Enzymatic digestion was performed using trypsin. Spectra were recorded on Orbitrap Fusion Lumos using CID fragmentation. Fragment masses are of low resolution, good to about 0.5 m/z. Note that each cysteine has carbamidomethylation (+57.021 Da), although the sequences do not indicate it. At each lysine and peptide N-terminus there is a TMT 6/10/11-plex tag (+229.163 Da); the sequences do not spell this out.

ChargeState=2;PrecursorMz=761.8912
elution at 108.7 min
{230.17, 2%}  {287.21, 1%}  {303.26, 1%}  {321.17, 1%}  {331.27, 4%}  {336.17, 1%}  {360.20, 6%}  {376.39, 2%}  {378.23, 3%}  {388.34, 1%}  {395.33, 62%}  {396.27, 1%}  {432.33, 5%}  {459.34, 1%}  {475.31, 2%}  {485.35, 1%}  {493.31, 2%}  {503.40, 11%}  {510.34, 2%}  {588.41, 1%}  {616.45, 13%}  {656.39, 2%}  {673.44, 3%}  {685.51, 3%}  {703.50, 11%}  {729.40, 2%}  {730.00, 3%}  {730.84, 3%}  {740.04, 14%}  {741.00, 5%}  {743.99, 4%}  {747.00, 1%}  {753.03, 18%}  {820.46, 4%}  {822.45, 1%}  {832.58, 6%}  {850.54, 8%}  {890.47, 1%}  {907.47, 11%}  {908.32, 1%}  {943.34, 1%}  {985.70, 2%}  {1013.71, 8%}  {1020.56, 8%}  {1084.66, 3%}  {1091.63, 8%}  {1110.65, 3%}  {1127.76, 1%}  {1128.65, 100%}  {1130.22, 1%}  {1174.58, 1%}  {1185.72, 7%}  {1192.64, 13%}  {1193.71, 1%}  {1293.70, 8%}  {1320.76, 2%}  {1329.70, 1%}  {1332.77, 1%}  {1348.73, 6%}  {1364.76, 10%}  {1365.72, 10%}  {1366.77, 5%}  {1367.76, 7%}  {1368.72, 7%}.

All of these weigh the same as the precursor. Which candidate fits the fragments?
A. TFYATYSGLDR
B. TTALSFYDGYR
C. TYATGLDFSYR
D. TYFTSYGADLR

B, that is, TTALSFYDGYR.

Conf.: almost certain
Ion assignments: [(395.33, "y3+"), (510.34, "y4+"), (673.44, "y5+"), (820.46, "y6+"), (907.47, "y7+"), (1020.56, "y8+"), (1091.63, "y9+"), (1192.64, "y10+"), (331.27, "b1+"), (432.33, "b2+"), (503.40, "b3+"), (616.45, "b4+"), (703.50, "b5+"), (850.54, "b6+"), (1013.71, "b7+"), (1128.65, "b8+"), (1185.72, "b9+"), (1348.73, "b10+"), (378.23, "y3-NH3+"), (493.31, "y4-NH3+"), (685.51, "b5-H2O+"), (832.58, "b6-H2O+"), (1110.65, "b8-H2O+"), (1320.76, "a10+"), (753.03, "parent-H2O++"), (396.27, "y3+ 13C"), (908.32, "y7+ 13C"), (1193.71, "y10+ 13C")]